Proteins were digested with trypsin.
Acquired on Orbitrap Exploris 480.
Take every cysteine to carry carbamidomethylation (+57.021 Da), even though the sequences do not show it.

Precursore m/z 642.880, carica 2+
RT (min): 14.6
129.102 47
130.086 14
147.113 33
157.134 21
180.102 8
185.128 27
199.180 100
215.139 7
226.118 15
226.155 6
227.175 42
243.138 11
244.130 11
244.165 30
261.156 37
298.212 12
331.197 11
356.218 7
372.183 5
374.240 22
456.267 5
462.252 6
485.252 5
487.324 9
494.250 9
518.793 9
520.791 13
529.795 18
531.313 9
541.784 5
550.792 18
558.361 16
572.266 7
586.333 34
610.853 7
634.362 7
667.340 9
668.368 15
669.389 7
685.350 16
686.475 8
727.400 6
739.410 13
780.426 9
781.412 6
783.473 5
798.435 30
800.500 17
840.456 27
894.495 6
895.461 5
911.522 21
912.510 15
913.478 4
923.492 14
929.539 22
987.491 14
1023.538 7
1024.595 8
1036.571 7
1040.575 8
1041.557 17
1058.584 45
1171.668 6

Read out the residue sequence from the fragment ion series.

The precursor has m/z 642.880 and charge 2+, which gives a neutral mass of 1283.745 Da.

Take water plus a proton (19.018) as the start and read the y series from the C-terminus:
y1 147.113: +128.095 = K
y2 261.156: +114.043 = N
y3 374.240: +113.084 = L/I
y4 487.324: +113.084 = L/I
y5 558.361: +71.037 = A
y7 800.500: +242.139 = a gap that fits E + L/I, or K + N (order open)
y8 929.539: +129.039 = E
y9 1058.584: +129.045 = E
y10 1171.668: +113.084 = L/I
From the final y ion to the whole peptide (MH+): 113.08 = L/I

Here is the b series, read from the N-terminus and starting from a proton (1.007):
b2 227.175: +226.168 = a gap consistent with L/I + L/I
b3 356.218: +129.043 = E
b ion 727.400: +371.182 = residues left unassigned
b ion 798.435: +71.035 = A
b ion 911.522: +113.087 = L/I
b ion 1024.595: +113.073 = L/I
Between the last b ion and the whole peptide (MH+ - H2O): 242.15 = a gap that fits K + N (order open)

The steps fix LLEE<gap 242.139>ALLNK, where a mass stands for residues that they leave open. Any L could be I.

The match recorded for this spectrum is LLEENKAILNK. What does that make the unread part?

NK weighs 242.138, for the gap of 242.139.
Whole peptide: calculated 1283.745 Da, measured 1283.745.

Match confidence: confident
Identified fragments: 129.102: y1-H2O | 130.086: y1-NH3 | 147.113: y1 | 199.180: a2 | 227.175: b2 | 244.130: y2-NH3 | 261.156: y2 | 356.218: b3 | 374.240: y3 | 456.267: b8(2+) | 487.324: y4 | 520.791: y9-H2O(2+) | 529.795: y9(2+) | 558.361: y5 | 586.333: y10(2+) | 634.362: precursor-NH3(2+) | 727.400: b6 | 780.426: b7-H2O | 781.412: b7-NH3 | 783.473: y7-NH3 | 798.435: b7 | 800.500: y7 | 894.495: b8-NH3 | 911.522: b8 | 912.510: y8-NH3 | 929.539: y8 | 1024.595: b9 | 1040.575: y9-H2O | 1041.557: y9-NH3 | 1058.584: y9 | 1171.668: y10
Looks chimeric with: LALM[Oxidation]TAHSLSPK, 2+, precursor 642.85. Ions: 185.128: b2 | 244.165: y2 | 298.212: b3 | 331.197: y3 | 531.313: y5 | 668.368: y6 | 739.410: y7 | 840.456: y8 | 987.491: y9